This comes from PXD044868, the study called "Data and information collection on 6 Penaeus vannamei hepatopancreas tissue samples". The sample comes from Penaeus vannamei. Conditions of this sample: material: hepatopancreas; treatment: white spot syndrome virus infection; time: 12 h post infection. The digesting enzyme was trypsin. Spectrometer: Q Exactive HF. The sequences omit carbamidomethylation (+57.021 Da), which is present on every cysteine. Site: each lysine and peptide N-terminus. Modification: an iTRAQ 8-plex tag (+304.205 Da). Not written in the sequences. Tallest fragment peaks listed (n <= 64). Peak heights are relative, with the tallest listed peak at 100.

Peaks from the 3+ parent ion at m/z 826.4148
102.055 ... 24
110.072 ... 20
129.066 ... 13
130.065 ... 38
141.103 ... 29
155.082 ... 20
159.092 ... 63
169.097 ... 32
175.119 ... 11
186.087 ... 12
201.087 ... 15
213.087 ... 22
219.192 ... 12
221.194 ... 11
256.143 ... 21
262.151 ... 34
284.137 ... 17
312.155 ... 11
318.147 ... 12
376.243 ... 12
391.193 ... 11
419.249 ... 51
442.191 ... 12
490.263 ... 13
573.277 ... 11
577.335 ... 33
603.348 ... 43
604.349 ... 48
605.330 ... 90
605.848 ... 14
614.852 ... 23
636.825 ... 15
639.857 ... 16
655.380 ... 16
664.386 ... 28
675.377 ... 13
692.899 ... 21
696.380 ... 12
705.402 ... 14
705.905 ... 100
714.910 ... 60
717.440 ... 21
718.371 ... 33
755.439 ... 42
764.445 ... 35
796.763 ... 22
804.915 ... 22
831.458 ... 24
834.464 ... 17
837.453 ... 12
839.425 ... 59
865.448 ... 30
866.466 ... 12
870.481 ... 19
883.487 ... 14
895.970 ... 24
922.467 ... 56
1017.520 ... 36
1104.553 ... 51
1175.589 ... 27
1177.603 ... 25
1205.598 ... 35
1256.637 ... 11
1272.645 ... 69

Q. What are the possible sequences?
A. NWPYGPWPASGEIDIVESR, 0.99

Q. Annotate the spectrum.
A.
  175.119 y1
  262.151 y2
  391.193 y3
  490.263 y4
  603.348 y5
  718.371 y6
  831.458 y7
  1017.520 y9
  1104.553 y10
  1175.589 y11
  1272.645 y12
  636.825 y12^2
  419.249 b1
  605.330 b2
  865.448 b4
  922.467 b5
  1205.598 b7
  577.335 a2
  837.453 a4
  1177.603 a7
  141.103 int(PA-CO)
  155.082 int(GP)
  169.097 int(PA)
  256.143 int(WP-CO)
  284.137 int(WP)
  318.147 int(PYG)
  442.191 int(PASGE)
  102.055 imm(E)
  159.092 imm(W)

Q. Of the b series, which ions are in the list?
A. b1, b2, b4, b5 and b7.

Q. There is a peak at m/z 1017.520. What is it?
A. Identity of m/z 1017.520: y9 - the last 9 residues (GEIDIVESR), charge 1+.

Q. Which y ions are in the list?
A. y1, y2, y3, y4, y5, y6, y7, y9, y10, y11 and y12.

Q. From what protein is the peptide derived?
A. Lipopolysaccharide and beta-1,3-glucan binding protein (C7M84_006196, A0A423TFI6), residues 17 to 35.